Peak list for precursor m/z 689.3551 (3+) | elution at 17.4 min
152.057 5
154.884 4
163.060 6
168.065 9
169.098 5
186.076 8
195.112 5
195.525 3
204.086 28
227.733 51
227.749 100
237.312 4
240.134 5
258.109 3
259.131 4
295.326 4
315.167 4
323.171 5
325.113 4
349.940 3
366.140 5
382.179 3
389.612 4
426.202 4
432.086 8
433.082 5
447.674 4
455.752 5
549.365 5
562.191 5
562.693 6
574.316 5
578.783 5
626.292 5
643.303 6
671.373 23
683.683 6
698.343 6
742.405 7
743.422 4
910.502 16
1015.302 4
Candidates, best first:
1. KDAQAEKQEQPAAPGPATTK (0.90)
Modifications: none
Molecular formula: C87H144N26O32
Intensity explained: 24%
Bond coverage: 6 of 19
Observed mass: 2065.043 Da
Order not fixed by the main ion series: K1-A3, Q4-E6, K7-Q10, P11-A12, G15-K20
Matched peaks: internal PAA (240.134), b_3 (315.167), internal APGP (323.171), b_4-NH3 (426.202), y_10 2+ (455.752), y_6 (574.316), b_10 2+ (578.783), b_6 (643.303), y_7 (671.373), precursor-NH3 3+ (683.683), b_13 2+ (698.343), y_8 (742.405), y_10 (910.502)

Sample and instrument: Protein cleavage by trypsin. The fragmentation method was HCD.